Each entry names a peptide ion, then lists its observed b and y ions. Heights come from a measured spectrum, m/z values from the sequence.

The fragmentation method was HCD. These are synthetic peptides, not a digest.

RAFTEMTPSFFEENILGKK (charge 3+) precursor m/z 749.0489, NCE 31
1687.742	0.010 [b14]
1444.657	0.010 [b12]
1408.747	0.220 [y12]
1315.614	0.030 [b11]
1311.694	0.160 [y11]
1224.662	0.170 [y10]
1168.546	0.220 [b10]
1077.594	0.490 [y9]
1021.477	0.280 [b9]
930.525	0.440 [y8]
900.917	0.030 [b15++]
837.392	1.000 [b7]
801.483	0.280 [y7]
787.353	0.020 [b13++]
755.401	0.040 [y13++]
736.345	0.700 [b6]
704.877	0.450 [y12++]
672.440	0.170 [y6]
658.311	0.010 [b11++]
656.351	0.050 [y11++]
612.835	0.120 [y10++]
605.304	0.780 [b5]
584.776	0.010 [b10++]
558.397	0.070 [y5]
539.301	0.130 [y9++]
511.242	0.030 [b9++]
476.262	0.060 [b4]
467.726	0.010 [b8++]
445.313	0.260 [y4]
419.200	0.200 [b7++]
401.245	0.010 [y7++]
375.214	0.040 [b3]
368.676	0.020 [b6++]
332.229	0.290 [y3]
303.156	0.020 [b5++]
275.208	0.050 [y2]
147.113	0.180 [y1]

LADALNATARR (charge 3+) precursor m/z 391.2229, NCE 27
688.385	0.020 [y6]
529.789	0.880 [y10++]
503.305	0.020 [y4]
494.270	1.000 [y9++]
436.757	0.450 [y8++]
401.238	0.080 [y7++]
344.696	0.040 [y6++]
300.155	0.030 [b3]
287.675	0.020 [y5++]
185.128	0.100 [b2]
175.119	0.050 [y1]

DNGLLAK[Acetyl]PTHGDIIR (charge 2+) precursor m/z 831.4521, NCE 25
1487.785	0.030 [b14]
1262.722	0.150 [y11]
1261.617	0.040 [b12]
1149.637	0.310 [y10]
1089.569	0.020 [b10]
1078.600	0.230 [y9]
908.495	1.000 [y8]
811.442	0.020 [y7]
773.939	0.170 [y14++]
754.409	0.140 [b7]
716.917	0.110 [y13++]
710.394	0.050 [y6]
688.406	0.030 [y12++]
631.864	0.170 [y11++]
584.304	0.090 [b6]
575.322	0.100 [y10++]
573.336	0.060 [y5]
539.804	0.060 [y9++]
513.267	0.090 [b5]
401.287	0.070 [y3]
400.183	0.140 [b4]
287.099	0.130 [b3]
230.077	0.010 [b2]
175.119	0.040 [y1]

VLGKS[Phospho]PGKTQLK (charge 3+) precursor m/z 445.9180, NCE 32
938.471	0.070 [y8]
771.472	1.000 [y7]
674.420	0.090 [y6]
618.839	0.300 [y11++]
617.398	0.140 [y5]
562.297	0.430 [y10++]
489.303	0.160 [y4]
469.739	0.060 [y8++]
388.255	0.040 [y3]
386.240	0.290 [y7++]
260.197	0.100 [y2]
213.160	0.170 [b2]
147.113	0.260 [y1]

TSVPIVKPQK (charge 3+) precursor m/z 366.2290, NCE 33
809.524	0.160 [y7]
712.472	0.240 [y6]
599.388	0.470 [y5]
500.319	0.220 [y4]
405.266	0.590 [y7++]
372.224	1.000 [y3]
356.739	0.040 [y6++]
275.171	0.060 [y2]
189.087	0.140 [b2]
147.113	0.140 [y1]

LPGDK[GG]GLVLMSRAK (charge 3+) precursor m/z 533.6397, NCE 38
1007.588	0.020 [b9]
974.582	0.130 [y9]
917.560	0.040 [y8]
894.504	0.140 [b8]
804.476	0.270 [y7]
795.436	0.190 [b7]
743.414	0.170 [y13++]
705.408	0.980 [y6]
694.888	0.040 [y12++]
691.385	0.010 [b12++]
682.352	0.410 [b6]
666.377	0.030 [y11++]
625.330	0.080 [b5]
613.334	0.070 [b11++]
608.863	0.040 [y10++]
592.324	1.000 [y5]
461.283	0.440 [y4]
402.742	0.030 [y7++]
398.222	0.010 [b7++]
383.193	0.020 [b4]
374.251	0.040 [y3]
353.207	0.100 [y6++]
341.680	0.040 [b6++]
296.665	0.050 [y5++]
268.166	0.020 [b3]
218.150	0.030 [y2]
211.144	0.050 [b2]
147.113	0.080 [y1]

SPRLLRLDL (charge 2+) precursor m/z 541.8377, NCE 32
742.482	0.160 [y6]
629.398	0.080 [y5]
567.361	0.050 [b5]
516.314	0.030 [y4]
498.322	0.080 [y8++]
476.290	1.000 [b8++]
454.277	0.030 [b4]
449.795	0.040 [y7++]
418.777	0.040 [b7++]
362.235	0.160 [b6++]
341.193	0.040 [b3]
247.129	0.090 [y2]
185.092	0.030 [b2]
132.102	0.060 [y1]

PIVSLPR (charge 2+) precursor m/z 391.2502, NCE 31
684.440	0.310 [y6]
571.356	1.000 [y5]
472.288	0.310 [y4]
385.256	0.030 [y3]
310.213	0.020 [b3]
272.172	0.050 [y2]
211.144	0.230 [b2]
175.119	0.030 [y1]

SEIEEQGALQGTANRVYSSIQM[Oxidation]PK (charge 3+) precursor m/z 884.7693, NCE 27
1567.790	0.020 [y14]
1218.613	0.150 [y22++]
1162.071	0.530 [y21++]
1142.532	0.030 [b11]
1131.553	0.040 [b21++]
1097.550	0.510 [y20++]
1085.511	0.030 [b10]
1068.539	0.020 [y9]
1067.524	0.020 [b20++]
1033.028	0.680 [y19++]
968.999	1.000 [y18++]
957.452	0.040 [b9]
940.488	0.230 [y17++]
904.970	0.350 [y16++]
848.428	0.410 [y15++]
844.368	0.080 [b8]
806.408	0.080 [y7]
792.884	0.020 [b15++]
784.398	0.430 [y14++]
773.331	0.050 [b7]
755.888	0.060 [y13++]
719.376	0.020 [y6]
716.310	0.070 [b6]
705.364	0.070 [y12++]
669.845	0.040 [y11++]
612.824	0.020 [y10++]
588.251	0.130 [b5]
519.260	0.040 [y4]
459.209	0.210 [b4]
391.201	0.080 [y3]
330.166	0.330 [b3]
244.166	0.210 [y2]
217.082	0.770 [b2]
147.113	0.030 [y1]

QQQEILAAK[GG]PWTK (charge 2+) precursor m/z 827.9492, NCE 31
1398.774	0.120 [y11]
1270.715	0.120 [y10]
1141.673	0.180 [y9]
1028.589	0.600 [y8]
915.505	0.530 [y7]
882.468	0.050 [b8]
844.468	0.270 [y6]
773.430	0.260 [y5]
627.310	0.070 [b5]
531.293	1.000 [y4]
514.226	0.060 [b4]
434.240	0.030 [y3]
385.183	0.100 [b3]
257.124	0.150 [b2]
248.160	0.110 [y2]
147.113	0.030 [y1]